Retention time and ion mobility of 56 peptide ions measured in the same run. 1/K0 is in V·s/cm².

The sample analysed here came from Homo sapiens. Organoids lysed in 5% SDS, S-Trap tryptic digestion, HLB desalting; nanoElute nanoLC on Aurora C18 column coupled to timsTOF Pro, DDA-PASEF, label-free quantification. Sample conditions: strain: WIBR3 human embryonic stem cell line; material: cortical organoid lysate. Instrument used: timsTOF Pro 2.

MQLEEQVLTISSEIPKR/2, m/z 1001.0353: 62.2 min, 1/K0 1.229
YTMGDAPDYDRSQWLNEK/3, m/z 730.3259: 46.7 min, 1/K0 0.866
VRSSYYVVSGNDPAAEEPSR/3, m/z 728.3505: 32.1 min, 1/K0 0.851
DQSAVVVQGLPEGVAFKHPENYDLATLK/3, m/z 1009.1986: 63.9 min, 1/K0 1.078
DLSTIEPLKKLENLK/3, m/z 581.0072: 57.8 min, 1/K0 0.831
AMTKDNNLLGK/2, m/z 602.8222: 13.7 min, 1/K0 0.901
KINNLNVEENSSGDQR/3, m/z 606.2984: 15.4 min, 1/K0 0.842
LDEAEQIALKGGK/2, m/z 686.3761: 27.1 min, 1/K0 0.959
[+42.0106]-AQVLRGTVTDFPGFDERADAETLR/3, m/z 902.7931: 69.9 min, 1/K0 1.010
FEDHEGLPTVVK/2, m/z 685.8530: 34.8 min, 1/K0 0.935
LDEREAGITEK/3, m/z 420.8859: 14.1 min, 1/K0 0.697
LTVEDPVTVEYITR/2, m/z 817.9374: 59.7 min, 1/K0 1.014
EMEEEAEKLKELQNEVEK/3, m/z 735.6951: 49.9 min, 1/K0 0.947
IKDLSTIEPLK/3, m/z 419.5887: 38.6 min, 1/K0 0.775
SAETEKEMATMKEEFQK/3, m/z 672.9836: 32.2 min, 1/K0 0.891
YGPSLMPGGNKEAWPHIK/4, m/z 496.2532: 49.3 min, 1/K0 0.784
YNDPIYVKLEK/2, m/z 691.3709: 39.0 min, 1/K0 0.956
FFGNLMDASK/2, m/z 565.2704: 50.6 min, 1/K0 0.845
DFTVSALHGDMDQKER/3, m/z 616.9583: 35.9 min, 1/K0 0.857
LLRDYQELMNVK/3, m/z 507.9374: 49.5 min, 1/K0 0.767
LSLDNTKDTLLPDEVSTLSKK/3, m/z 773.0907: 54.0 min, 1/K0 1.011
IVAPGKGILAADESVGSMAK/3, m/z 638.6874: 49.4 min, 1/K0 0.932
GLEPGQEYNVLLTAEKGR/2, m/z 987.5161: 52.1 min, 1/K0 1.163
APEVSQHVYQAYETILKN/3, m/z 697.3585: 57.1 min, 1/K0 0.893
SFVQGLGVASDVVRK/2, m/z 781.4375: 47.8 min, 1/K0 1.076
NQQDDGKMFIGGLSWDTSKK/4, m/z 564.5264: 49.9 min, 1/K0 0.847
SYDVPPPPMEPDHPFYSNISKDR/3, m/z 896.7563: 51.0 min, 1/K0 0.969
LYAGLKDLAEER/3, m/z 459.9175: 40.5 min, 1/K0 0.752
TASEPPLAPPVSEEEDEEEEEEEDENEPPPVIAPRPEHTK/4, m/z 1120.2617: 53.4 min, 1/K0 1.036
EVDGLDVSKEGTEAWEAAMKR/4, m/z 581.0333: 56.0 min, 1/K0 0.839
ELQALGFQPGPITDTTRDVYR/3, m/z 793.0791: 59.8 min, 1/K0 0.916
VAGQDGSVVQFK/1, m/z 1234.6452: 29.3 min, 1/K0 1.517
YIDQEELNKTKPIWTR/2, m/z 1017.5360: 41.6 min, 1/K0 1.150
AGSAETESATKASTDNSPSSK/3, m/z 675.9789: 7.6 min, 1/K0 0.855
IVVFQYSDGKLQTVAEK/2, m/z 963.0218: 50.5 min, 1/K0 1.144
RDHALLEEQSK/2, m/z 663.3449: 8.5 min, 1/K0 0.904
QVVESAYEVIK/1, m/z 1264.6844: 41.2 min, 1/K0 1.542
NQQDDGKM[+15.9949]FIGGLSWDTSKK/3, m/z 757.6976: 43.5 min, 1/K0 0.983
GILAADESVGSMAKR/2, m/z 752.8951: 35.4 min, 1/K0 1.012
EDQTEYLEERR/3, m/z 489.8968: 18.0 min, 1/K0 0.750
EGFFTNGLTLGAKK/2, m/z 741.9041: 49.9 min, 1/K0 1.006
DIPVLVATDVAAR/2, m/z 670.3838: 61.3 min, 1/K0 0.928
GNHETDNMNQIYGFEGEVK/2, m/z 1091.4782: 46.1 min, 1/K0 1.132
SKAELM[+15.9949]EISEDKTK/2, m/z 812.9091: 11.7 min, 1/K0 1.001
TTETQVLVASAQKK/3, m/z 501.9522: 20.3 min, 1/K0 0.788
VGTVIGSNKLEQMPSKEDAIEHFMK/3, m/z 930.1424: 53.3 min, 1/K0 1.013
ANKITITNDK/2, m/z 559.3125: 7.7 min, 1/K0 0.858
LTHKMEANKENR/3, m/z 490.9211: 0.5 min, 1/K0 0.759
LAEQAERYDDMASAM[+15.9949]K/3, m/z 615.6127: 26.5 min, 1/K0 0.838
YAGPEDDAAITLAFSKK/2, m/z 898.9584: 51.2 min, 1/K0 1.104
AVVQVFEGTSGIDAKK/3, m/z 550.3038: 39.5 min, 1/K0 0.841
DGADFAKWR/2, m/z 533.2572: 30.0 min, 1/K0 0.848
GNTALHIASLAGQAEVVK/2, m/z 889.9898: 48.3 min, 1/K0 1.088
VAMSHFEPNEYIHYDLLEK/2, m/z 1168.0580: 60.0 min, 1/K0 1.235
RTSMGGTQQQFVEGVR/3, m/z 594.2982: 26.6 min, 1/K0 0.836
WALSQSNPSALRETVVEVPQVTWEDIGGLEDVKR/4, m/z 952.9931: 85.9 min, 1/K0 0.998